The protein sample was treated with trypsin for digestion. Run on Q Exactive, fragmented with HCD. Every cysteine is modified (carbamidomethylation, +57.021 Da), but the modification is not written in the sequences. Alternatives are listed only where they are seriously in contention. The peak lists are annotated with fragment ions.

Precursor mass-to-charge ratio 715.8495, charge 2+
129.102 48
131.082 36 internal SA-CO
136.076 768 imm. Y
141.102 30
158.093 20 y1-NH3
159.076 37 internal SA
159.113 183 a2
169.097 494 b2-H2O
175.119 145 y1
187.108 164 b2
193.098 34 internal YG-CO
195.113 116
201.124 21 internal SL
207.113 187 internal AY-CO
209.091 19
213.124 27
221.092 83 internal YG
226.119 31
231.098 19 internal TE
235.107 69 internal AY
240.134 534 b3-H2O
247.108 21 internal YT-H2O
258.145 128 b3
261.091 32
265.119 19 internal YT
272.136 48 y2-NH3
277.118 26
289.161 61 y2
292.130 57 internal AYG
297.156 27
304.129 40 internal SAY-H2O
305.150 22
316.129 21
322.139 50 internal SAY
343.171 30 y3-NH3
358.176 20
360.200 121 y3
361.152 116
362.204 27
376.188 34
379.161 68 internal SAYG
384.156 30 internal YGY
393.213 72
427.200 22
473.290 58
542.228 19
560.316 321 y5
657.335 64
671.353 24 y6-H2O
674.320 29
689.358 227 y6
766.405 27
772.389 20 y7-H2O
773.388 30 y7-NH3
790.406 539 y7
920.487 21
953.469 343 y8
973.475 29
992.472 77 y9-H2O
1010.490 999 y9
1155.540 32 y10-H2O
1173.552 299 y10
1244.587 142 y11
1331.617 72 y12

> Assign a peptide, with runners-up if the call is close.
VSAYGYTESLANR, probability 99%

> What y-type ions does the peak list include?
y1, y2, y3, y5, y6, y7, y8, y9, y10, y11 and y12.